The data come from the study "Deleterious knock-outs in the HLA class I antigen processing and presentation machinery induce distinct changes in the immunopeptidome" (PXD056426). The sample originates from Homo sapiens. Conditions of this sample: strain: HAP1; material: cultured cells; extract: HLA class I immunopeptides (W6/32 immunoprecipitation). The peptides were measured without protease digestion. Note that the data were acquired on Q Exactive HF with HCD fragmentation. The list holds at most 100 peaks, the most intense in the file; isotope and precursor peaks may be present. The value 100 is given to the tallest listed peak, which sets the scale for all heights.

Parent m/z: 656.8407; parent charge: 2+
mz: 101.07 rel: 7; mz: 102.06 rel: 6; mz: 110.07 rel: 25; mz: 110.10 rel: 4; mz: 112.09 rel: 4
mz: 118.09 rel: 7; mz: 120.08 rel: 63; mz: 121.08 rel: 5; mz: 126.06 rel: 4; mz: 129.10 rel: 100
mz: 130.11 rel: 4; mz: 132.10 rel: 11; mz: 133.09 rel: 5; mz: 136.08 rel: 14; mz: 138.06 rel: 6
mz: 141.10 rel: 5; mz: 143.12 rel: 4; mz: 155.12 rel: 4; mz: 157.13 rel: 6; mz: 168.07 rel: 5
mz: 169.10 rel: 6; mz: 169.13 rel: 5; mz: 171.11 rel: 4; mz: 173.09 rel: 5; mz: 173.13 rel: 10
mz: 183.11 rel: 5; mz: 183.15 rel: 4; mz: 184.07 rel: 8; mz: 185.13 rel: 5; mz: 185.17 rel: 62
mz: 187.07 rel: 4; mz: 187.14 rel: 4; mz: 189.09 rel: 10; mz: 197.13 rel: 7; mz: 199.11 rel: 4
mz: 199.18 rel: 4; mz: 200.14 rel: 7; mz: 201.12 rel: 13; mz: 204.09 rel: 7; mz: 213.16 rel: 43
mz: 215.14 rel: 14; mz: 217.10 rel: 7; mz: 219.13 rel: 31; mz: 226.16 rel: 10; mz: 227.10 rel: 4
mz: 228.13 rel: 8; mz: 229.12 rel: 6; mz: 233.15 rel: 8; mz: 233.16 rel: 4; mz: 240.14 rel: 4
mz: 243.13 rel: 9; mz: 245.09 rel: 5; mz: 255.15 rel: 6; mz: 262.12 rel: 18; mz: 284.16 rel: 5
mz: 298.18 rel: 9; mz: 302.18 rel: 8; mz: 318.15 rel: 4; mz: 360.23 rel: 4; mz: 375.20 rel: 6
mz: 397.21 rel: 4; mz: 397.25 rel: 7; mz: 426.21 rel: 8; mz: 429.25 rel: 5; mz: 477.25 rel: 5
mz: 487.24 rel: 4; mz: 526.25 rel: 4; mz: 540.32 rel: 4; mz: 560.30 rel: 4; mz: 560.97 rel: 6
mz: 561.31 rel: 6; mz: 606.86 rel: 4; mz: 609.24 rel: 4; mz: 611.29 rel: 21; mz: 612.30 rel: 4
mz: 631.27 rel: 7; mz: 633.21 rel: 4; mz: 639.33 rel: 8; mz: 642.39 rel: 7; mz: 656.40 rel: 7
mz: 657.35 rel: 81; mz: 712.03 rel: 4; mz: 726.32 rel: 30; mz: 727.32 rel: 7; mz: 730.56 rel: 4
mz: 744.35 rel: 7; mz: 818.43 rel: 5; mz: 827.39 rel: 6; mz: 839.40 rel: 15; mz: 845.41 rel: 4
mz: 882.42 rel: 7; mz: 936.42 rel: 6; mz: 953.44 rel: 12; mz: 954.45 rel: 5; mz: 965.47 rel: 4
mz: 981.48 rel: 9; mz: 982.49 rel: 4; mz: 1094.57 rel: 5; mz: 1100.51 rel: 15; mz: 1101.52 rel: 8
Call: VLFNIDGQGNHV, confident, 99%
Modified residues: none
Calculated mass: 1311.6571 Da
Cleavages seen: 8 of 11
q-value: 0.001
From protein: Trans-acting T-cell-specific transcription factor GATA-3 (GATA3, P23771)
Location: 49-60
Organism: Homo sapiens
Order not shown by the fragments: V1-L2, G7-Q8, G9-N10
Ions assigned: 101.07 is imm Q, 110.07 is imm H, 118.09 is y1, 120.08 is imm F, 121.08 is imm F+i, 185.17 is a2, 213.16 is b2, 255.15 is y2, 360.23 is b3, 375.20 is LFN internal, 426.21 is y4, 611.29 is y6, 612.30 is y6+i, 726.32 is y7, 727.32 is y7+i, 839.40 is y8, 936.42 is y9-NH3, 953.44 is y9, 954.45 is y9+i, 1100.51 is y10, 1101.52 is y10+i